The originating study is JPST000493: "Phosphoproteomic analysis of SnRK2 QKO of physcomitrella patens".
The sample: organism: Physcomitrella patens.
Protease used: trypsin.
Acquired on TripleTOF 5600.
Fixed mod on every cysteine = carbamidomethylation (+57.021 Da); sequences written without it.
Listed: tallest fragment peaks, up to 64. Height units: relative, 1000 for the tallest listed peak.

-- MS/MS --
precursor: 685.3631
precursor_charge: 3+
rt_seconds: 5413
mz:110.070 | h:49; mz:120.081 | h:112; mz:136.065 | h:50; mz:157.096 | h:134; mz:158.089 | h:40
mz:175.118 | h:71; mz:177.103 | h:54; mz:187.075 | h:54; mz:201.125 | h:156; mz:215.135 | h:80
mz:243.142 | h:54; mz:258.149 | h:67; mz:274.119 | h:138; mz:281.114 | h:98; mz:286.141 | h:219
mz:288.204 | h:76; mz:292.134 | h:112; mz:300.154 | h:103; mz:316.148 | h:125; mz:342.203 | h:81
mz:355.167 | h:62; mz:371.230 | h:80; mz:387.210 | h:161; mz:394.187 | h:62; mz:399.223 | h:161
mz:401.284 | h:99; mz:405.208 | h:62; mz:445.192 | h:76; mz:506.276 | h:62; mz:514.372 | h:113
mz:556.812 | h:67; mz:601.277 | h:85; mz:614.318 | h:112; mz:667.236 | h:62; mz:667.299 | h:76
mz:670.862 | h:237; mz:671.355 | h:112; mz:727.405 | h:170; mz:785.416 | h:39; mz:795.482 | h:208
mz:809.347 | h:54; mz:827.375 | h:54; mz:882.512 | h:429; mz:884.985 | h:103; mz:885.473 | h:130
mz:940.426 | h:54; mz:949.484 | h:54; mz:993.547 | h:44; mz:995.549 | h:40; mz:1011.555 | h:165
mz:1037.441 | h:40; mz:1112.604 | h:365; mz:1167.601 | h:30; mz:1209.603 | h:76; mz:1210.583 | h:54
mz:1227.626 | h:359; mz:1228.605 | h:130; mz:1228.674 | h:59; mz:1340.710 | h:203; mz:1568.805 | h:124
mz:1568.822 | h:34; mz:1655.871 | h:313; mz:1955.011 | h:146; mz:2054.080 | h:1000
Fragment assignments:
mz,ion
175.118,y1
288.204,y2
401.284,y3
514.372,y4
795.482,y7
882.512,y8
1011.555,y9
506.276,y9++
1112.604,y10
556.812,y10++
1227.626,y11
614.318,y11++
1340.710,y12
670.862,y12++
727.405,y13++
1568.822,y14
1655.871,y15
884.985,y16++
949.484,y17++
1955.011,y18
157.096,b2
286.141,b3
399.223,b4
601.277,b6
993.547,y9-H2O
1209.603,y11-H2O
1210.583,y11-NH3
258.149,a3
371.230,a4
2054.080,parent
201.125,LS internal
300.154,GEL internal
316.148,LSD internal
342.203,DII internal
445.192,ELSD internal
110.070,immonium H
Suggested sequence: VGELSDIIDTESGSHIILR, probability 99%
Modified residues: none
Formula: C88H148N24O32
Explained intensity: 73%
Cleavages seen: 16 of 18
Stretches of unproven order: G13-H15